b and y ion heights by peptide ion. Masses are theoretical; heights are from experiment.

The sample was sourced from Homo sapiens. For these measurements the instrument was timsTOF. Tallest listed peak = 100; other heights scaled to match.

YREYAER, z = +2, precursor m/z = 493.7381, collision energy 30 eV
375.1987 : 30 "y3"
449.2143 : 29 "b3"
538.2620 : 29 "y4"
612.2776 : 34 "b4"
667.3046 : 100 "y5"
683.3148 : 33 "b5"
812.3574 : 38 "b6"
823.4057 : 9 "y6"

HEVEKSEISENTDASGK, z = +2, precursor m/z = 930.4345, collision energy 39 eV
495.2198 : 54 "b4"
578.2780 : 100 "y6"
692.3210 : 50 "y7"
908.3956 : 26 "y9"
952.4734 : 74 "b8"
1021.4796 : 24 "y10"
1168.5481 : 41 "b10"
1237.5543 : 38 "y12"
1494.6918 : 64 "y14"

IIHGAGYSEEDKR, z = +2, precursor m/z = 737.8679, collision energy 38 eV
227.1754 : 55 "b2"
303.2139 : 69 "y2"
364.2343 : 51 "b3"
421.2558 : 33 "b4"
492.2929 : 100 "b5"
549.3143 : 19 "b6"
712.3777 : 20 "b7"
763.3581 : 55 "y6"
983.4429 : 47 "y8"
1054.4800 : 22 "y9"
1111.5015 : 44 "y10"
1172.5219 : 30 "b11"
1248.5603 : 21 "y11"

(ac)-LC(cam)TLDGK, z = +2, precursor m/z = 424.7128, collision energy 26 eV
204.1343 : 81 "y2"
316.1326 : 54 "b2"
319.1612 : 39 "y3"
417.1802 : 53 "b3"
432.2453 : 100 "y4"
530.2643 : 27 "b4"
645.2913 : 20 "b5"

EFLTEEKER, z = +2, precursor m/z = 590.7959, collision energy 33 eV
277.1183 : 45 "b2"
304.1616 : 39 "y2"
390.2024 : 46 "b3"
432.2565 : 33 "y3"
561.2991 : 53 "y4"
690.3417 : 67 "y5"
749.3352 : 17 "b6"
791.3893 : 100 "y6"
904.4734 : 76 "y7"
1051.5419 : 29 "y8"

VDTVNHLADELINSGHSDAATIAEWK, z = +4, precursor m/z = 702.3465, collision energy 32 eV
316.1503 : 60 "b3"
323.6816 : 53 "y5++"
333.1921 : 38 "y2"
333.6639 : 73 "b6++"
374.2054 : 39 "y6++"
390.2060 : 65 "b7++"
415.2187 : 19 "b4"
425.7245 : 17 "b8++"
462.2347 : 25 "y3"
529.2617 : 20 "b5"
533.2719 : 71 "y4"
547.7593 : 64 "b10++"
604.3013 : 66 "b11++"
614.8015 : 61 "y11++"
643.3122 : 56 "y12++"
646.3559 : 26 "y5"
666.3206 : 40 "b6"
743.8497 : 52 "y14++"
747.4036 : 39 "y6"
779.4046 : 19 "b7"
800.3917 : 17 "y15++"
818.4407 : 29 "y7"
850.4418 : 51 "b8"
856.9338 : 51 "y16++"
889.4778 : 27 "y8"
921.4550 : 45 "y17++"
965.4687 : 30 "b9"
994.9691 : 100 "b19++"
1014.4871 : 36 "y19++"
1030.4875 : 46 "b20++"
1071.0291 : 40 "y20++"
1081.0115 : 34 "b21++"
1091.5367 : 48 "y10"
1094.5112 : 38 "b10"
1137.5535 : 56 "b22++"
1139.5586 : 42 "y21++"
1207.5953 : 48 "b11"
1228.5957 : 36 "y11"
1320.6794 : 53 "b12"
1372.6492 : 31 "y13"

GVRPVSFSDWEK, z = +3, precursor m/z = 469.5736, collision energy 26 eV
313.1983 : 44 "b3"
406.1847 : 61 "y6++"
410.2510 : 30 "b4"
462.2347 : 71 "y3"
509.3195 : 89 "b5"
577.2617 : 30 "y4"
596.3515 : 100 "b6"
625.8118 : 74 "y10++"
664.2937 : 77 "y5"
743.4199 : 21 "b7"
811.3621 : 22 "y6"
898.3941 : 30 "y7"

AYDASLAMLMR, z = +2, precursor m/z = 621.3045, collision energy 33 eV
235.1077 : 54 "b2"
350.1347 : 58 "b3"
421.1718 : 34 "b4"
550.2840 : 32 "y4"
621.2878 : 68 "b6"
621.3211 : 29 "y5"
734.4052 : 53 "y6"
821.4372 : 45 "y7"
892.4743 : 100 "y8"
1007.5012 : 33 "y9"
1170.5646 : 16 "y10"

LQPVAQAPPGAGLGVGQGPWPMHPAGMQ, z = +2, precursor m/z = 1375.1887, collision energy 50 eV
503.2282 : 42 "y5"
509.3082 : 56 "b5"
637.3668 : 50 "b6"
708.4039 : 100 "b7"
805.4567 : 47 "b8"
868.3804 : 43 "y8"
1208.5339 : 21 "y11"

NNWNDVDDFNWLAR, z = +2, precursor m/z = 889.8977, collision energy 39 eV
229.0931 : 27 "b2"
246.1561 : 25 "y2"
359.2401 : 36 "y3"
415.1725 : 84 "b3"
529.2154 : 8 "b4"
545.3195 : 14 "y4"
644.2423 : 31 "b5"
659.3624 : 17 "y5"
743.3107 : 28 "b6"
806.4308 : 25 "y6"
858.3376 : 17 "b7"
921.4577 : 20 "y7"
1036.4846 : 100 "y8"
1120.4330 : 12 "b9"
1135.5531 : 59 "y9"
1250.5801 : 34 "y10"
1364.6229 : 35 "y11"
1420.5553 : 8 "b11"
1550.7023 : 13 "y12"

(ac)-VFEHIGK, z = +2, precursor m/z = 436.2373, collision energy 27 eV
317.2183 : 77 "y3"
418.1973 : 31 "b3"
454.2773 : 34 "y4"
555.2562 : 67 "b4"
583.3198 : 100 "y5"
725.3617 : 61 "b6"
730.3882 : 38 "y6"